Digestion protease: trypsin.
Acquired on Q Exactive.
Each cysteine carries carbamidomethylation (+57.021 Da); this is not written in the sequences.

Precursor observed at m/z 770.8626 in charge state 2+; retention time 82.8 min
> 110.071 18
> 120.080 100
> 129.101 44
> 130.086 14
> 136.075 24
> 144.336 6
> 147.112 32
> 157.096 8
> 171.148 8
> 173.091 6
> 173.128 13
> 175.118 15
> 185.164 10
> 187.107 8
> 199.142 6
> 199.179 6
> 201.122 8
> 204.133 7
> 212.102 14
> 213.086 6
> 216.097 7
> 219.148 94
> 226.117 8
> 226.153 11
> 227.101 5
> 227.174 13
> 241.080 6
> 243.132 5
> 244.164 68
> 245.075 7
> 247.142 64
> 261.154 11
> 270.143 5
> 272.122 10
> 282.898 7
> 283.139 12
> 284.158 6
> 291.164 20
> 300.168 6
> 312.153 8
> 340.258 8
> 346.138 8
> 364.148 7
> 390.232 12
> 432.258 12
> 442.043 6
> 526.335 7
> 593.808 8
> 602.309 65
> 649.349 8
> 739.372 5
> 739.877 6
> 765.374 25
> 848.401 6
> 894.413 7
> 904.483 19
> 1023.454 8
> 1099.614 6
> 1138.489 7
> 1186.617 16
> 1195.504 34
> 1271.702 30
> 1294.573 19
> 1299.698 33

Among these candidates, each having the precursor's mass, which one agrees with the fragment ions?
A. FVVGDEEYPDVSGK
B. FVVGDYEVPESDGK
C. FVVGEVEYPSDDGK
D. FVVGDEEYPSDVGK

A, sequence FVVGDEEYPDVSGK.

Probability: 0.99
Identified fragments: 120.080 [imm F], 129.101 [y1-H2O], 130.086 [y1-NH3], 136.075 [imm Y], 147.112 [y1], 157.096 [int(VG)], 171.148 [int(VV-CO)], 187.107 [y2-NH3], 199.142 [int(VV)], 204.133 [y2], 213.086 [int(PD)], 219.148 [a2], 245.075 [int(DE)], 247.142 [b2], 272.122 [int(VGD)], 291.164 [y3], 312.153 [int(PDV)], 390.232 [y4], 602.309 [y6], 765.374 [y7], 894.413 [y8], 1023.454 [y9], 1138.489 [y10], 1195.504 [y11], 1294.573 [y12]